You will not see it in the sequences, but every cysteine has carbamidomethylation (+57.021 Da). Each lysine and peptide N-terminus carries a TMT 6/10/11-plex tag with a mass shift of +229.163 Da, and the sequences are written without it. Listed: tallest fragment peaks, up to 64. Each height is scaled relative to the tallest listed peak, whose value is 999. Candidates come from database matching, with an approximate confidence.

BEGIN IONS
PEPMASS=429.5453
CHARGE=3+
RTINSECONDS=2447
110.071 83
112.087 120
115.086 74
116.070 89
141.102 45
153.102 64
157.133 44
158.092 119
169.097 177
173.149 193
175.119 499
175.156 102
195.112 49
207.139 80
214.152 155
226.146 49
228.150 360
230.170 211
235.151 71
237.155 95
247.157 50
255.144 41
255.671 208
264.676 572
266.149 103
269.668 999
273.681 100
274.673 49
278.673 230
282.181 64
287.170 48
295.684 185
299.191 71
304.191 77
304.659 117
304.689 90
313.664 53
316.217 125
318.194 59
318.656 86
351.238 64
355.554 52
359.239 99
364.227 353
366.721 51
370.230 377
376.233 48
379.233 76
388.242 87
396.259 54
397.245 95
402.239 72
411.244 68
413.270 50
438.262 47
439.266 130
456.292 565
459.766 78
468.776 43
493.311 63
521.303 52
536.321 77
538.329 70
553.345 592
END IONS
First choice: S[+79.9663]RT[+79.9663]PPAIR
P(correct): 0.99
Chemical formula: C46[13C]4H90N15[15N]O19P2 | Precursor error: -0.6 ppm | Intensity explained: 33% | Protein: Serine/arginine repetitive matrix protein 2 (SRRM2, Q9UQ35) | Position in protein: 2020-2027 | Protein's organism: Homo sapiens | Order not fixed by the main ion series: S1-T3, A6-I7
Ion assignments:
- 175.12: y1
- 359.24: y3
- 456.29: y4
- 553.35: y5
- 158.09: y1-NH3
- 439.27: y4-NH3
- 536.32: y5-NH3
- 228.15: b2-H3PO4++
- 318.66: b3-H3PO4++
- 266.15: internal PPA
- 282.18: internal PAI
- 379.23: internal PPAI
- 112.09: imm(R-NH3)
- 230.17: tag ion

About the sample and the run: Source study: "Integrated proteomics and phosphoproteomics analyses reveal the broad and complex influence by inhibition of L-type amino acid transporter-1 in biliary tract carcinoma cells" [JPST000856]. Organism: Homo sapiens. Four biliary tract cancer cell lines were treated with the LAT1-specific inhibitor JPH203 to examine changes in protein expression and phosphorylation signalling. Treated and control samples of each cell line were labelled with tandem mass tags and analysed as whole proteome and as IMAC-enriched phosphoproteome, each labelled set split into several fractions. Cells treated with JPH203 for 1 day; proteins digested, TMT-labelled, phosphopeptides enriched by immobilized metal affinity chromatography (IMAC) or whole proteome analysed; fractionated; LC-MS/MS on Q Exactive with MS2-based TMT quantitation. Recorded for this sample: strain: HuCCT1; material: biliary tract cancer cells; extract: IMAC phosphopeptide enrichment. The protease here was trypsin. Data were collected on Q Exactive.